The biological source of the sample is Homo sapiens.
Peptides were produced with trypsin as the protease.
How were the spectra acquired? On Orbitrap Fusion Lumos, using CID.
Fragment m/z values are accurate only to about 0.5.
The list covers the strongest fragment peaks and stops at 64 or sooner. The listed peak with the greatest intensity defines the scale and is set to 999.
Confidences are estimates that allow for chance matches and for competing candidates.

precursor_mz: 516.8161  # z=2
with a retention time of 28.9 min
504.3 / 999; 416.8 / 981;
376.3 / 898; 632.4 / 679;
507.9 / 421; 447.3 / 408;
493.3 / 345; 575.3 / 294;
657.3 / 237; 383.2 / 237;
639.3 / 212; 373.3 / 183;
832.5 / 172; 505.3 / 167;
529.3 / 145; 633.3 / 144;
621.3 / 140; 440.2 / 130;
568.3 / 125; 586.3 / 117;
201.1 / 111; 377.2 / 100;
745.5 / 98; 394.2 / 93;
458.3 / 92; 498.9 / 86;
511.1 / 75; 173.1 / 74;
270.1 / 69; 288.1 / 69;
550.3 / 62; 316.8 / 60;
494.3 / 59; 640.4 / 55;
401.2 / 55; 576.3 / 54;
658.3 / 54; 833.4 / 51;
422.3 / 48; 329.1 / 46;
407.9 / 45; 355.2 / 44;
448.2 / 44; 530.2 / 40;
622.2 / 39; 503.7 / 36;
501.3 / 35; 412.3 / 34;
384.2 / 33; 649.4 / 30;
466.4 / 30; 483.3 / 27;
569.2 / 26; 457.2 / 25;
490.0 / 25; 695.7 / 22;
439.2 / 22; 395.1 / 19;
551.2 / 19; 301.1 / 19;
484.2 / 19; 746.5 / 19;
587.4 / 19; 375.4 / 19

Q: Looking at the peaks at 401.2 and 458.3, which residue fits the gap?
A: Here the gap is 57.1, a match for glycine (G) with its residue mass of 57.0.

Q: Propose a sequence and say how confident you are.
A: TVSLGAGAK(+229.16)
How sure: confident

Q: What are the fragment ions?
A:
mz,ion
173.1,a2
201.1,b2
270.1,b3-H2O
288.1,b3
316.8,y5++
373.3,y6++ or a4
376.3,y1
377.2,y1 isotope
383.2,b4-H2O
384.2,b4-H2O isotope
401.2,b4
416.8,y7++
440.2,b5-H2O
447.3,y2
448.2,y2 isotope
458.3,b5
466.4,y8++
501.3,a6
504.3,y3
505.3,y3 isotope
507.9,parent-H2O++
529.3,b6
530.2,b6 isotope
568.3,b7-H2O
569.2,b7-H2O isotope
575.3,y4
576.3,y4 isotope
586.3,b7
587.4,b7 isotope
632.4,y5
633.3,y5 isotope
639.3,b8-H2O
640.4,b8-H2O isotope
657.3,b8
658.3,b8 isotope
745.5,y6
746.5,y6 isotope
832.5,y7
833.4,y7 isotope

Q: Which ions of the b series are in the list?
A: b2, b3, b4, b5, b6, b7 and b8.